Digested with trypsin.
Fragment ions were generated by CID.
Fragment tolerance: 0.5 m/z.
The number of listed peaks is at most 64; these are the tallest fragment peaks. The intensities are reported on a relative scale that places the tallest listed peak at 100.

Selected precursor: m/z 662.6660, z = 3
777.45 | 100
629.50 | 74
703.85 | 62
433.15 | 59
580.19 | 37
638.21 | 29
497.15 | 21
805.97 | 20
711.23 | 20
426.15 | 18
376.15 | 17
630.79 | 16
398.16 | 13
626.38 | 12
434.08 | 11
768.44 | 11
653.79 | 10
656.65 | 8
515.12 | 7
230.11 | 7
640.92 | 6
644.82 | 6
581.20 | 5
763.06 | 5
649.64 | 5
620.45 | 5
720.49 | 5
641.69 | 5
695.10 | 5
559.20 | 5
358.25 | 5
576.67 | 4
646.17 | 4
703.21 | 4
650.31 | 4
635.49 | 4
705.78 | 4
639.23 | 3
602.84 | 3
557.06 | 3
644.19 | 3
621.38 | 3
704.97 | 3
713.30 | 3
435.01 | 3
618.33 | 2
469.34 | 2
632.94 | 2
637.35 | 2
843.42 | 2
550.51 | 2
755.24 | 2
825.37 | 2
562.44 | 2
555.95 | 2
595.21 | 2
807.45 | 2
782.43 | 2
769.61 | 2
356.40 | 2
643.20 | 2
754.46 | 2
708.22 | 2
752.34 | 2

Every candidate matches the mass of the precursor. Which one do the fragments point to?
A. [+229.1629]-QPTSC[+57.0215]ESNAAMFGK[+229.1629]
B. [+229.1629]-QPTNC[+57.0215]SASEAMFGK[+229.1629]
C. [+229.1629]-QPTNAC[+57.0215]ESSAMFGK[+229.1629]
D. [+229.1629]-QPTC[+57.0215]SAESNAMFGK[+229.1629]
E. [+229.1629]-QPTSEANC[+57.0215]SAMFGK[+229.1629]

Candidate E: [+229.1629]-QPTSEANC[+57.0215]SAMFGK[+229.1629].

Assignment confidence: very high
Ion assignments: 376.15 (y1), 433.15 (y2), 434.08 (y2 13C), 515.12 (y7^2+), 580.19 (y3), 581.20 (y3 13C), 629.50 (b10-H2O^2+), 638.21 (b10^2+), 643.20 (b4), 703.85 (b11^2+), 711.23 (y4), 768.44 (b12-H2O^2+), 777.45 (b12^2+), 782.43 (y5), 805.97 (b13^2+ or y13-H2O^2+), 843.42 (b6)